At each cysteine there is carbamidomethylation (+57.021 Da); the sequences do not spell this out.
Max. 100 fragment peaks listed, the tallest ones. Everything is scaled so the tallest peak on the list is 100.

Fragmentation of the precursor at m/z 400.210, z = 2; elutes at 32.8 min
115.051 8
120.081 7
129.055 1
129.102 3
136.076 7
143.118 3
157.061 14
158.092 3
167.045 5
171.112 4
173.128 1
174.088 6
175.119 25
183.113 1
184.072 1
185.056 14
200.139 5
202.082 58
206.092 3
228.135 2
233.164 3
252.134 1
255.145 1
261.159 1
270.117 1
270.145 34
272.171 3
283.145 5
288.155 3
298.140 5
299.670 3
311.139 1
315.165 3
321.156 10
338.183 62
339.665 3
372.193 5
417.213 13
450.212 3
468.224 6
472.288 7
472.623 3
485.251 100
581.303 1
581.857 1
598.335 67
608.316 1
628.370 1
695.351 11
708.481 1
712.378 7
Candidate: SNIFYR
Match confidence: 99%
Not ruled out: nothing close
Modifications: none
Formula: C37H54N10O10
Calculated mass: 798.4024 Da
Cleavages seen: 5 of 5
Fragment assignments: 120.081 immonium F, 136.076 immonium Y, 158.092 y1-17, 174.088 a2, 175.119 y1, 184.072 b2-18, 185.056 b2-17, 200.139 int NI-28, 202.082 b2, 228.135 int NI, 233.164 int IF-28, 261.159 int IF, 283.145 int FY-28, 298.140 b3-17, 299.670 y4^2, 311.139 int FY, 315.165 b3, 321.156 y2-17, 338.183 y2, 468.224 y3-17, 485.251 y3, 581.303 y4-17, 598.335 y4, 695.351 y5-17, 712.378 y5

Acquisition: Source organism: Homo sapiens. Enzymatic digestion was performed using trypsin. Fragmentation by HCD.